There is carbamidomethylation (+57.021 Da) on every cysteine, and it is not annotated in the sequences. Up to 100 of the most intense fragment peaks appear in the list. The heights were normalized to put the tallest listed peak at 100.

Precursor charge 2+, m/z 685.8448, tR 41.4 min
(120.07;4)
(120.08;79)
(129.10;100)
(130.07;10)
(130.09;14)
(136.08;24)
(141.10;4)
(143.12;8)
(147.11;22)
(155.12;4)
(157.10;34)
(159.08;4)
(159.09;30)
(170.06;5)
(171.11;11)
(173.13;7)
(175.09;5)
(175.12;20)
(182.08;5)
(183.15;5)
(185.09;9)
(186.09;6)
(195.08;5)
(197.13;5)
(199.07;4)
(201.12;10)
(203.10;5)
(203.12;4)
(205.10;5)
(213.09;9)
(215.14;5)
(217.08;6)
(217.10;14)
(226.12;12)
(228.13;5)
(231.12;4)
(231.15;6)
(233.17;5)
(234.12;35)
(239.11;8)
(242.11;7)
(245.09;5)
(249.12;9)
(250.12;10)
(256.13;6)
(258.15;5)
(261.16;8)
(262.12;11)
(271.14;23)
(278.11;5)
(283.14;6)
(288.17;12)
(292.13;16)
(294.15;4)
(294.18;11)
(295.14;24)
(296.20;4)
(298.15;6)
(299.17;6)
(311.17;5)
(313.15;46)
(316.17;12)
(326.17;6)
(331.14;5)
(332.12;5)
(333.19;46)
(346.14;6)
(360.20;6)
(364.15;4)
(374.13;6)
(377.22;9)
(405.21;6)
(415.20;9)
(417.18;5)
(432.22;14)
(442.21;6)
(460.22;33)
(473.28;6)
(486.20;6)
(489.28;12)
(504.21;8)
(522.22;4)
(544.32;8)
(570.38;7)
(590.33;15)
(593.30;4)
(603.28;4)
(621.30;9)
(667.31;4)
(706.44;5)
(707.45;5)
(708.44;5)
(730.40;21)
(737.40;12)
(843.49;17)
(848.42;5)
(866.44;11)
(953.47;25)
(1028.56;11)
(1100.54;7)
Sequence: GVNFSEFTGVWK 99%
PTMs: none | Monoisotopic mass: 1369.6667 Da | Precursor mass error: +6.1 ppm | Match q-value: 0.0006 | Taxon: Homo sapiens | Neutral mass: 1369.675 Da | Order not fixed by the main ion series: G1-V2, G9-V10
Annotation: y1 147.11, y2 333.19, y4 489.28, y5 590.33, y6 737.40, y7 866.44, y8 953.47, y9 1100.54, b2 157.10, b3 271.14, y1-NH3 130.09, y2-NH3 316.17, y6-H2O++ 360.20, a2 129.10, internal TGV 258.15, internal FSE-H2O 346.14, internal FSE 364.15, internal FTGV 405.21, imm. F 120.08, imm. W 159.09

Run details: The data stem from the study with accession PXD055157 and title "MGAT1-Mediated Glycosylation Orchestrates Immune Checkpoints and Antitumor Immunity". The sample is from Homo sapiens. The sample: strain: MDA-MB-468; material: cell lysate; extract: anti-Flag immunopurification, on-bead digest. The protein sample was treated with trypsin for digestion. Note that the data were acquired on Q Exactive Plus with HCD fragmentation.